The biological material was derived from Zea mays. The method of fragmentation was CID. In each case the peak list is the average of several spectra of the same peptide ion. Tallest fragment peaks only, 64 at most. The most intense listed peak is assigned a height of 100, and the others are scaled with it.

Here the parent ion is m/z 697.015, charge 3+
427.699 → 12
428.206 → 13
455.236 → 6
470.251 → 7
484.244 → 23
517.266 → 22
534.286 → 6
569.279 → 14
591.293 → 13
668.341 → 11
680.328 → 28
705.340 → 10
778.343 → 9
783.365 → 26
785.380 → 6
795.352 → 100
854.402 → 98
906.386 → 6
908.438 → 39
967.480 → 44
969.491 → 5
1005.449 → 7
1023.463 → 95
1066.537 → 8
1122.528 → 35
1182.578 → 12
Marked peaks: [(427.699, "b8^2+"), (428.206, "b8^2+ isotope"), (455.236, "b4"), (484.244, "b9^2+"), (517.266, "y4"), (569.279, "b5"), (591.293, "b11^2+"), (668.341, "b6"), (680.328, "y5"), (705.340, "b13^2+"), (783.365, "b7"), (795.352, "y6"), (854.402, "b8"), (908.438, "y7"), (967.480, "b9"), (1005.449, "y8-18"), (1023.463, "y8"), (1066.537, "b10"), (1122.528, "y9")]
Interpretation: RNPSNVDALVDLDYLNDR
Certainty: very strong
Modified residues: none; Formula: C88H141N27O32; Monoisotopic mass: 2088.0236 Da; Intensity explained: 92%; Bonds covered: 11 of 17; Order taken from the database: R1-S4, L15-R18